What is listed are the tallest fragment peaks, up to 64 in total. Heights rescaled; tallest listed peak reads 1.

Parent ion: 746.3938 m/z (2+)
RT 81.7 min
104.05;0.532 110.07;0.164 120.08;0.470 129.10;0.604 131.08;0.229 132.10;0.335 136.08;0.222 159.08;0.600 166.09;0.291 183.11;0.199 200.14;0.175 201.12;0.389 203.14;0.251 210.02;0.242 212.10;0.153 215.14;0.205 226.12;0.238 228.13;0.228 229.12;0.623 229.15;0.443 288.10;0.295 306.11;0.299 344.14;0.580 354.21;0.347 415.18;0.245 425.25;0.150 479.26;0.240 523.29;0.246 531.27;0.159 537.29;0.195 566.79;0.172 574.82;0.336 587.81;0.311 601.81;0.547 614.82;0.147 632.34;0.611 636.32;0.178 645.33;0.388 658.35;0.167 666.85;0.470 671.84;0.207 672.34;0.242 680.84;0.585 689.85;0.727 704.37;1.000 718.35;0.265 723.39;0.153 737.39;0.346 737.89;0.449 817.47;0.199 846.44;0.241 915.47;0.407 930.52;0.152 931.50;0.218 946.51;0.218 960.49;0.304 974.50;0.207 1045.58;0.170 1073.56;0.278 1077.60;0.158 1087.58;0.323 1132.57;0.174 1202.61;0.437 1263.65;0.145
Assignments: y(12) 2+ at 689.85; b(2) at 229.12; y(11) 2+ at 632.34; internal-SA at 159.08; b(12) 2+ at 680.84; b(3) at 344.14; b(10) 2+ at 601.81; imm(F) at 120.08; p-H2O 2+ isotope at 737.89; b(10) at 1202.61; a(2) at 201.12; b(11) 2+ at 645.33; p-H2O 2+ at 737.39; y(10) 2+ at 574.82; y(1) at 132.10; b(8) at 960.49; b(9) at 1073.56; b(6) at 718.35; y(2) at 203.14; b(4) at 415.18; b(12)-NH3 2+ at 672.34; b(7) at 846.44; internal-SA-CO at 131.08; internal-NL at 228.13; b(12)-H2O 2+ at 671.84; b(9) 2+ at 537.29; b(11)-H2O 2+ at 636.32; internal-NL-CO at 200.14; a(9) at 1045.58; y(9) at 1077.60
ID: LDDAFRKNLESAL [almost certain]
Calculated mass: 1490.7729 Da | Precursor error: +0.1 ppm | Explained intensity: 53% | Cleavages seen: 11 of 12 | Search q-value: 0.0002 | Measured neutral mass: 1490.773 Da

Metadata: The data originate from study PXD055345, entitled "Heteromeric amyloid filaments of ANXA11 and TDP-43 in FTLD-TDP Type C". The biological source of the sample is Homo sapiens. Recorded for this sample: material: prefrontal cortex, sarkosyl-insoluble filament extract; clinical group: FTLD-TDP type C; extract: sarkosyl-insoluble, chymotrypsin digest; fraction: 4. enzyme=chymotrypsin. These are HCD spectra acquired on Q Exactive Plus.